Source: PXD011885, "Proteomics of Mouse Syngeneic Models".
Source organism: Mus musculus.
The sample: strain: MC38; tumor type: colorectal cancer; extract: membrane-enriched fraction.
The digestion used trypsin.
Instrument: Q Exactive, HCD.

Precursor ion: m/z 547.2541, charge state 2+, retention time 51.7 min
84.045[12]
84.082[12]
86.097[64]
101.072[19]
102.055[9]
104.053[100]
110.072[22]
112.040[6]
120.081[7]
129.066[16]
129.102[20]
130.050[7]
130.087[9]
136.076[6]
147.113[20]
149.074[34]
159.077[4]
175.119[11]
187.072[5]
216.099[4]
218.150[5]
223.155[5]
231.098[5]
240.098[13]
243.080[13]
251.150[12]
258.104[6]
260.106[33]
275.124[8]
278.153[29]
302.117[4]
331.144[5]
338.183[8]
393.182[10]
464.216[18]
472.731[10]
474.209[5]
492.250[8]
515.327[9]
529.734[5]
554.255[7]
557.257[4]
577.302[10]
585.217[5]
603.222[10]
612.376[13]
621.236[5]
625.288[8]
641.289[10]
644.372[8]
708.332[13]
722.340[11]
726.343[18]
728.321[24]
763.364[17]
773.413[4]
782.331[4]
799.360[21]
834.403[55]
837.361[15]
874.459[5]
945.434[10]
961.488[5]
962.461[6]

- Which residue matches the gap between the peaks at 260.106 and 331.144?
  The spacing comes out at 71.038. That corresponds to alanine (A), residue mass 71.037.

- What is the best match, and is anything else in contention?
  MQAGEIGEMK
Chance of being right: 99%
Other candidates: none

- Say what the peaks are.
  147.113 → y1
278.153 → y2
464.216 → y4
577.302 → y5
763.364 → y7
834.403 → y8
962.461 → y9
260.106 → b2
331.144 → b3
129.102 → y1-H2O
130.087 → y1-NH3
945.434 → y9-NH3
472.731 → y9-H2O^2
243.080 → b2-NH3
129.066 → internal-AG
159.077 → internal-GE-CO
187.072 → internal-GE
84.045 → immonium E-H2O
84.082 → immonium K-NH3
86.097 → immonium L/I
101.072 → immonium Q
102.055 → immonium E
104.053 → immonium M

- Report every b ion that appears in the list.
  b2 and b3.

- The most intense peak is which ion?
  m/z: 104.053 | Ion: immonium M | Description: the immonium ion of methionine